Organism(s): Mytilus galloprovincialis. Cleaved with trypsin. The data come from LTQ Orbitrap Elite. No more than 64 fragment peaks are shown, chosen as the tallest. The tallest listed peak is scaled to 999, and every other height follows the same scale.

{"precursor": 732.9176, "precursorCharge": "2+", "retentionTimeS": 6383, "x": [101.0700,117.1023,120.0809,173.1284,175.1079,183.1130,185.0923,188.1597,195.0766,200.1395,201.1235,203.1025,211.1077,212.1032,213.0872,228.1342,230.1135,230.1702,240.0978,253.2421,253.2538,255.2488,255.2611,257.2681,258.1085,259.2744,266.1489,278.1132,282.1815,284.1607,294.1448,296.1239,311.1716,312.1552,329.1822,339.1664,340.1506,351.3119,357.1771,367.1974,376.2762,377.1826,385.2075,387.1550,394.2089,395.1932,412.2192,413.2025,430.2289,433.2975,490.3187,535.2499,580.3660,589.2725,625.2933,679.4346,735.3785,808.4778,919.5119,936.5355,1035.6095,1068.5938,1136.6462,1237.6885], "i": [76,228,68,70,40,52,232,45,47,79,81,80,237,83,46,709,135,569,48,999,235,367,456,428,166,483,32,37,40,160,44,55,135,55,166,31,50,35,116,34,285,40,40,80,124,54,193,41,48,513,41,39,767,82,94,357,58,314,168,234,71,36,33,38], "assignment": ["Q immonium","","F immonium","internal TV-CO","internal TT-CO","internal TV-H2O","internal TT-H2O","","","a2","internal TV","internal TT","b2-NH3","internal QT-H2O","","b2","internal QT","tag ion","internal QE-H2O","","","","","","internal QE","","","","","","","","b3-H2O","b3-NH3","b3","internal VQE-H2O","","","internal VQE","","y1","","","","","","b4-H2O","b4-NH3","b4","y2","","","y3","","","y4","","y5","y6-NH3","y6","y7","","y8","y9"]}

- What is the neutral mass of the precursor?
  With 1.00728 as the proton mass, (m/z − 1.00728) × 2 = 1463.821 Da.

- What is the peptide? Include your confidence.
    VQTTVQEVFGK[+229.1629] (confidence 99%)

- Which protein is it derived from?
  Molecular chaperone DnaK (MGAL_10B029984, A0A8B6FW92), residues 393 to 403.